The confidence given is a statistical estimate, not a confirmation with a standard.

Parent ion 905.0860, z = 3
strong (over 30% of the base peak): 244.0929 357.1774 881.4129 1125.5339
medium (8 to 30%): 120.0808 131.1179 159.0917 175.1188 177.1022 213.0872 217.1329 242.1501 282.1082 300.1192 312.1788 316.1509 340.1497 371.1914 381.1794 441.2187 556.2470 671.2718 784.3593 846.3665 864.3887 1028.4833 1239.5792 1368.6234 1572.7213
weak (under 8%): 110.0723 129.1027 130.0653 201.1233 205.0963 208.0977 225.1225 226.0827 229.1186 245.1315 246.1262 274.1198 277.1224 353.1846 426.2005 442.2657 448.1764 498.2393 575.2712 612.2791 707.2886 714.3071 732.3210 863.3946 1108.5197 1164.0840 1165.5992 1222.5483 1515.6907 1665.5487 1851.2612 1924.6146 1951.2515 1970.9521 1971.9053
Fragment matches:
y1	175.1188
y2	312.1788
y3	441.2187
y4	556.2470
y5	671.2718
y6	784.3593
y7	881.4129
y8	1028.4833
y9	1125.5339
y10	1239.5792
y11	1368.6234
y12	1515.6907
y13	1572.7213
b2	242.1501
b3	357.1774
y7-H2O	863.3946
y7-NH3	864.3887
y9-NH3	1108.5197
y10-NH3	1222.5483
b2-NH3	225.1225
b3-NH3	340.1497
internal-GF-CO	177.1022
internal-IS	201.1233
internal-GF	205.0963
internal-PD	213.0872
internal-DI	229.1186
internal-QD	244.0929
internal-SW-CO	246.1262
internal-SW	274.1198
internal-PDS-H2O	282.1082
internal-PDS	300.1192
internal-DIS	316.1509
H immonium	110.0723
F immonium	120.0808
W immonium	159.0917
What it could be:
* LQDISWPDSVGFENPFPLDDEHR (99%)
Monoisotopic mass: 2712.2456 Da
Mass error: -3.5 ppm
Backbone bonds with an ion: 15 of 22
From protein: 5'-nucleotidase SurE (surE, A0A8T5CGC0)
Position in protein: 227-249
Stretches of unproven order: L1-Q2, I4-V10

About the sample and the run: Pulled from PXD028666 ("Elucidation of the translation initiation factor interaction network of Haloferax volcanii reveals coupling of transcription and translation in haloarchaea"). Sample source (organism): Haloferax volcanii. Recorded for this sample: material: cytoplasmic extract, nickel affinity eluate; extract: His6-tag co-affinity isolation, tryptic digest. Proteolysis was carried out with trypsin. Peptides were fragmented with HCD and the spectra were recorded on LTQ Orbitrap Velos.